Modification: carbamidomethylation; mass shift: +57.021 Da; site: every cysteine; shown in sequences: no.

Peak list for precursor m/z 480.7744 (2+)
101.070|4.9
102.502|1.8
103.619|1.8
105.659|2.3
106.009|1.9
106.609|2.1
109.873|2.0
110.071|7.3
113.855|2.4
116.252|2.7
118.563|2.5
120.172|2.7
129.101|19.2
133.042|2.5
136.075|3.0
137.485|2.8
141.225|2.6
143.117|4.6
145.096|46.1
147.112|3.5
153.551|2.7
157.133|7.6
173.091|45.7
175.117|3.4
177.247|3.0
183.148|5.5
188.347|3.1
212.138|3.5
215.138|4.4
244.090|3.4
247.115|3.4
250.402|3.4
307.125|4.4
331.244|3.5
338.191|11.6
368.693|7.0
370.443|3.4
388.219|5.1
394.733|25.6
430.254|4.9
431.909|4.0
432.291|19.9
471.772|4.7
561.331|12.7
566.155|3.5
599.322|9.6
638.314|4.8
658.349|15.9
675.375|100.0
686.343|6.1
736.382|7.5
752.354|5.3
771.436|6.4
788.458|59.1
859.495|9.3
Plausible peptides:
- TAINETR[Dimethyl]K | 0.90
Mods: dimethylation on R7; Formula: C40H73N13O14; Theoretical neutral mass: 959.5400 Da; Intensity explained: 72%; Cleavages seen: 7 of 7; Protein: FeS assembly ATPase SufC (Fjoh_1182, A5FKQ6); Location: 101-108; Precursor neutral mass: 959.534 Da; Stretches of unproven order: none
Labelled peaks:
101.070|4.9 <unassigned>
102.502|1.8 <unassigned>
103.619|1.8 <unassigned>
105.659|2.3 <unassigned>
106.009|1.9 <unassigned>
106.609|2.1 <unassigned>
109.873|2.0 <unassigned>
110.071|7.3 <unassigned>
113.855|2.4 <unassigned>
116.252|2.7 <unassigned>
118.563|2.5 <unassigned>
120.172|2.7 <unassigned>
129.101|19.2 <y1-H2O>
133.042|2.5 <unassigned>
136.075|3.0 <unassigned>
137.485|2.8 <unassigned>
141.225|2.6 <unassigned>
143.117|4.6 <unassigned>
145.096|46.1 <a2>
147.112|3.5 <y1>
153.551|2.7 <unassigned>
157.133|7.6 <unassigned>
173.091|45.7 <b2>
175.117|3.4 <unassigned>
177.247|3.0 <unassigned>
183.148|5.5 <unassigned>
188.347|3.1 <unassigned>
212.138|3.5 <unassigned>
215.138|4.4 <unassigned>
244.090|3.4 <internal-NE>
247.115|3.4 <unassigned>
250.402|3.4 <unassigned>
307.125|4.4 <unassigned>
331.244|3.5 <y2>
338.191|11.6 <y5(2+)>
368.693|7.0 <unassigned>
370.443|3.4 <unassigned>
388.219|5.1 <unassigned>
394.733|25.6 <y6(2+)>
430.254|4.9 <y7(2+)>
431.909|4.0 <unassigned>
432.291|19.9 <y3>
471.772|4.7 <p-H2O(2+)>
561.331|12.7 <y4>
566.155|3.5 <unassigned>
599.322|9.6 <unassigned>
638.314|4.8 <unassigned>
658.349|15.9 <y5-NH3>
675.375|100.0 <y5>
686.343|6.1 <unassigned>
736.382|7.5 <unassigned>
752.354|5.3 <unassigned>
771.436|6.4 <y6-NH3>
788.458|59.1 <y6>
859.495|9.3 <y7>

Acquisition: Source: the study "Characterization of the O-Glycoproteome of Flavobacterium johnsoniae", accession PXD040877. Material from Flavobacterium johnsoniae UW101 was analysed. Recorded for this sample: strain: UW101; material: soluble fraction; extract: SDS-PAGE gel bands, trypsin digest. The digesting enzyme was trypsin. The peptides were measured on Orbitrap Fusion Lumos.